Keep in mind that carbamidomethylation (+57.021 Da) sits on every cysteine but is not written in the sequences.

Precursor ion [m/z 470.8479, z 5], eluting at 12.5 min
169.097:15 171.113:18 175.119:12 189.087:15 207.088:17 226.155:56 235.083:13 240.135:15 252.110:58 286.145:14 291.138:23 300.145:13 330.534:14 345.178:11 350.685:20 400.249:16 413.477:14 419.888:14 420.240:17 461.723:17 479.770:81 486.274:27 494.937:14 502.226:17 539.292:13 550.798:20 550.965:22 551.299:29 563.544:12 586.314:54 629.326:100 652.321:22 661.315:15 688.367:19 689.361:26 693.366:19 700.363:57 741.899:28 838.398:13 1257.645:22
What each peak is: 345.178 -> y7++, 479.770 -> y9++, 1257.645 -> y12, 629.326 -> y12++, 419.888 -> y12+++, 693.366 -> y13++, 741.899 -> y14++, 494.937 -> y14+++, 550.965 -> y16+++, 171.113 -> a2, 551.299 -> y16+++ isotope
Assignment: TPDGNKSPAPKPSDLRPGDVSSK
Certainty: 0.90
Could also be: none close
Modified residues: none | Formula: C99H164N30O36 | Mass error: +4.5 ppm | Explained intensity: 36% | Cleavages seen: 6 of 22 | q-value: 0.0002 | Protein: Caldesmon (CALD1, Q05682) | Residues: 753-775 | Organism: Homo sapiens | Precursor neutral mass: 2349.203 Da | Order not shown by the fragments: T1-S7, P8-A9, P12-D14, L15-R16, P17-K23

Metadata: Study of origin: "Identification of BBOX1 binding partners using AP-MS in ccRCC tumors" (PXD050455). Taxonomy: Homo sapiens. Proteolysis: trypsin. Which instrument and fragmentation? Q Exactive HF and HCD.